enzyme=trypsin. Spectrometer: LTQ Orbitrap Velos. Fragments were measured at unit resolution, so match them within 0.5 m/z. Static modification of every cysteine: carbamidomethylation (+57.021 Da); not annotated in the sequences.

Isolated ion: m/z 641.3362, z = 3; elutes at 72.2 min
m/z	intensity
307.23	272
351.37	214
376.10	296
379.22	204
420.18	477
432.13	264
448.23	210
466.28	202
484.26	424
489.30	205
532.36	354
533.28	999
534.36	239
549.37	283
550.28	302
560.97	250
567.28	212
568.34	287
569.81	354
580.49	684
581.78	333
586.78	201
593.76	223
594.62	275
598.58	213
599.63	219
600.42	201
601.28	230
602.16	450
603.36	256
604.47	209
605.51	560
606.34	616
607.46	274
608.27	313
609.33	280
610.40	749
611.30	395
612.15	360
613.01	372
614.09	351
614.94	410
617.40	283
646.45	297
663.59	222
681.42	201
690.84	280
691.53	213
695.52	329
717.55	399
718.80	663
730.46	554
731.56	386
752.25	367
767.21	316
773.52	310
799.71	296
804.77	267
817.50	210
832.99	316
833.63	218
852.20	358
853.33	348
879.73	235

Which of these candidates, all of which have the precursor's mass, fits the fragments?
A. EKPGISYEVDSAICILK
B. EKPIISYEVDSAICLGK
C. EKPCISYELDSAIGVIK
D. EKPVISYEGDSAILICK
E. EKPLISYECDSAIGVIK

Option D. How many b and y ions does each candidate match? 8 for A, 3 for B, 4 for C, 12 for D and 4 for E.

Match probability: 0.99
Fragment annotation: y(4) 533.28, y(3) 420.18, y(6) 717.55, b(14)++ 752.25, b(13)++ 695.52, y(15)++ 832.99, y(5) 646.45, b(5)-H2O 549.37, y(2) 307.23, y(4) isotope 534.36, y(16)+++ 598.58, b(5) 567.28, b(7) 817.50